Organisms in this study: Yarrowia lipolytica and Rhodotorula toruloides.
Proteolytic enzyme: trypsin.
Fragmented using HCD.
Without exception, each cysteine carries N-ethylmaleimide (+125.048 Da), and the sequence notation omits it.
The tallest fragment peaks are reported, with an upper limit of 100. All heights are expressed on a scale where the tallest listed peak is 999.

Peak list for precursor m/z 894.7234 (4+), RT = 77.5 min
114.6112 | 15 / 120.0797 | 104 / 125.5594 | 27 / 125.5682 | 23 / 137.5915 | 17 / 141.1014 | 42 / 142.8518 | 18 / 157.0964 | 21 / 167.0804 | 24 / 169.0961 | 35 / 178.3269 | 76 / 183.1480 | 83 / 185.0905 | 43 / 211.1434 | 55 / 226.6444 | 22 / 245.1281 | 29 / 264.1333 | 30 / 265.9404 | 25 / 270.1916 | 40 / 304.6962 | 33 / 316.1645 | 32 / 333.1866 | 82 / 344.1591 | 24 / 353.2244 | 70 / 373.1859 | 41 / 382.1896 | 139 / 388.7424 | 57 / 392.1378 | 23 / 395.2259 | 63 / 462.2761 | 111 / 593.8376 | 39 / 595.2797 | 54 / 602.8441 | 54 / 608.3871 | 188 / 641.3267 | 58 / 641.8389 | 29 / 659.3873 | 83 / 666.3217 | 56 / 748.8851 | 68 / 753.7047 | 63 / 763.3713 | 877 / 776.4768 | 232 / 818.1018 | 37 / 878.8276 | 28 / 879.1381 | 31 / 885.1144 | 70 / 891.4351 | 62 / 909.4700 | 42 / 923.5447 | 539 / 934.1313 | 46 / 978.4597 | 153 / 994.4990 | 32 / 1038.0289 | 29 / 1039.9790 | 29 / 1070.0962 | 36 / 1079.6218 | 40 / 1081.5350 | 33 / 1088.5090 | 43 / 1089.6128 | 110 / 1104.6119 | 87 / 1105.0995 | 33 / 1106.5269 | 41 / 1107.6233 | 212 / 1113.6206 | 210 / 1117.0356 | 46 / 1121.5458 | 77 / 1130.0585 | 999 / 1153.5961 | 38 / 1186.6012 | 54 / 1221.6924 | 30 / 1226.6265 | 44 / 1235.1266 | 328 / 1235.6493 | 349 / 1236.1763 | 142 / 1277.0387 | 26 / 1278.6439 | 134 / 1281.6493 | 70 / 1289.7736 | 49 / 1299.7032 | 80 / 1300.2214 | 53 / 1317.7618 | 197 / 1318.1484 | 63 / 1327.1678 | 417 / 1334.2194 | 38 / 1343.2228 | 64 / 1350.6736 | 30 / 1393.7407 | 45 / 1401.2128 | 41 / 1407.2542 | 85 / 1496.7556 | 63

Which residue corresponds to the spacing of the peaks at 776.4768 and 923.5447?
Observed difference: 147.0679. Matching residue: phenylalanine (F). Residue mass: 147.0684.

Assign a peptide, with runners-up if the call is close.
IRPLQPAFPSPLPSSPRPSLSPFQSQPAFDSAR
P(correct): 0.99

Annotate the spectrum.
Imm-F at 120.0797; internal-PA-CO at 141.1014; internal-PS-CO at 157.0964; internal-PS-H2O at 167.0804; internal-PA at 169.0961; internal-PL-CO at 183.1480; internal-PS at 185.0905; internal-PL at 211.1434; internal-FP at 245.1281; b2 at 270.1916; b5++ at 304.6962; y3-NH3 at 316.1645; y3 at 333.1866; b6++ at 353.2244; y7-H2O++ at 373.1859; y7++ at 382.1896; b7++ at 388.7424; internal-PSPL at 395.2259; b8++ at 462.2761; b11-H2O++ at 593.8376; y5 at 595.2797; b11++ at 602.8441; b5 at 608.3871; b12++ at 659.3873; y6 at 666.3217; y21+++ at 753.7047; y7 at 763.3713; b7 at 776.4768; y25+++ at 885.1144; y8 at 891.4351; b8 at 923.5447; y26+++ at 934.1313; y9 at 978.4597; y18++ at 994.4990; y19++ at 1038.0289; b20++ at 1070.0962; y20++ at 1081.5350; y10-H2O at 1088.5090; b10-H2O at 1089.6128; b21-H2O++ at 1104.6119; b21-NH3++ at 1105.0995; y10 at 1106.5269; b10 at 1107.6233; b21++ at 1113.6206; y21-NH3++ at 1121.5458; y21++ at 1130.0585; y22++ at 1186.6012; y23-NH3++ at 1226.6265; y23++ at 1235.1266; y24++ at 1278.6439; a12 at 1289.7736; b24++ at 1299.7032; b12 at 1317.7618; y25-H2O++ at 1318.1484; y25++ at 1327.1678; b25-H2O++ at 1334.2194; b25++ at 1343.2228; b26++ at 1407.2542

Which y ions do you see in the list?
y3, y5, y6, y7, y8, y9, y10, y18, y19, y20, y21, y22, y23, y24, y25 and y26.

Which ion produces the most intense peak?
For m/z 1130.0585, the assignment is y21++: the last 21 residues (PSSPRPSLSPFQSQPAFDSAR), charge 2+.